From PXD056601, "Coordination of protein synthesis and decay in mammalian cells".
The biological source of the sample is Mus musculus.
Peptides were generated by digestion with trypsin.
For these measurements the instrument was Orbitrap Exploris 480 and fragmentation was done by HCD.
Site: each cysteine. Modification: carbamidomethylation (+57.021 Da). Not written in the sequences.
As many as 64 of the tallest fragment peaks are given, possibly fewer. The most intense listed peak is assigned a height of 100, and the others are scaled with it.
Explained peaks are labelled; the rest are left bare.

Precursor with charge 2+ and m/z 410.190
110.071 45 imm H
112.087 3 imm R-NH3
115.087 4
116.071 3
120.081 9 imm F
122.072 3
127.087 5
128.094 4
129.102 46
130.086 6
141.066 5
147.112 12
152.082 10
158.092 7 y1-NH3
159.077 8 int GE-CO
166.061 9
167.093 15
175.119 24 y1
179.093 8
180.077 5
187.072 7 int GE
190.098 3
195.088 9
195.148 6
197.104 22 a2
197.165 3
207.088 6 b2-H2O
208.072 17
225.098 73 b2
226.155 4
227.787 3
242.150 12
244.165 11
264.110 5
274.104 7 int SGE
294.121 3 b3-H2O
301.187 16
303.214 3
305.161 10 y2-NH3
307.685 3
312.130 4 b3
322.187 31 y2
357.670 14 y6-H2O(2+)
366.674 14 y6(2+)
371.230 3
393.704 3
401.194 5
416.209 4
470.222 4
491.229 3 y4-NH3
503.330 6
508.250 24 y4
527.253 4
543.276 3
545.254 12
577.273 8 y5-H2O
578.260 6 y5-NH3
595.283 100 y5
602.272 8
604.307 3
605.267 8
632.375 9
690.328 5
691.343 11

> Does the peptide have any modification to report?
None to report.

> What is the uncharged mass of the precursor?
It is 818.365 Da, since (m/z − 1.00728) × 2 gives that value.

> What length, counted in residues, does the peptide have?
Residues: 7.

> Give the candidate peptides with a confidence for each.
#1 SHSGEFR | 99%

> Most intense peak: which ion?
The peak at m/z 595.283 is assigned to y5, which represents the last 5 residues (SGEFR), charge 1+.

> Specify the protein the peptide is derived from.
E3 ubiquitin-protein ligase ZNF598 (Znf598, Q80YR4), residues 784 to 790.

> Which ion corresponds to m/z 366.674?
Peak m/z 366.674 -> y6(2+): the last 6 residues (HSGEFR), charge 2+.

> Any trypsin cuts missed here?
No.